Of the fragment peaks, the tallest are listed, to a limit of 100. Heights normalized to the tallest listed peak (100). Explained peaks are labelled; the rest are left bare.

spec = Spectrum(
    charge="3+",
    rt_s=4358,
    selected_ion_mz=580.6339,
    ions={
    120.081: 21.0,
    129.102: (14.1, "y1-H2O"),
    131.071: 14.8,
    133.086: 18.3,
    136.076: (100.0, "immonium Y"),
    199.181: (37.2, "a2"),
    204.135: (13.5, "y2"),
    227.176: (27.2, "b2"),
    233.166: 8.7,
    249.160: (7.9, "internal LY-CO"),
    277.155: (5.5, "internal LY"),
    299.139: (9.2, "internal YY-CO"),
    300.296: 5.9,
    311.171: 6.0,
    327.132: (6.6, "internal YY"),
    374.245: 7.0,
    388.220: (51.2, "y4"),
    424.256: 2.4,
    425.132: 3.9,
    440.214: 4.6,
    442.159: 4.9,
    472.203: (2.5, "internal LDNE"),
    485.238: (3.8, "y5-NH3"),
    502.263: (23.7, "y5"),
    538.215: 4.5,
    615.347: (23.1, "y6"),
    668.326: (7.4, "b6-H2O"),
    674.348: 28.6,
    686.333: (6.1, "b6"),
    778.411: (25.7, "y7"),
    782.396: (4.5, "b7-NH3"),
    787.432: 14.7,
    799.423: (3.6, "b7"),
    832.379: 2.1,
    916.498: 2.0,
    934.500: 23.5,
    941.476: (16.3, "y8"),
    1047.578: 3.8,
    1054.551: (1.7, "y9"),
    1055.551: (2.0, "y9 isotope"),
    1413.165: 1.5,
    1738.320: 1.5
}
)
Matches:
  LLDNETLYYLNPSGK (confidence 0.99)
Theoretical neutral mass: 1738.8778 Da
Mass error: +1.2 ppm
Bond coverage: 8 of 14
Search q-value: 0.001
Organism: Plasmodium falciparum
Neutral mass: 1738.880 Da

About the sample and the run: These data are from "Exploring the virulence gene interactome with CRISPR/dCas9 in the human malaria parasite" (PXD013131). The sample was sourced from Plasmodium falciparum 3D7. Recorded for this sample: strain: 3D7. The proteins were cleaved with trypsin. Recorded with HCD fragmentation (instrument: Q Exactive HF-X).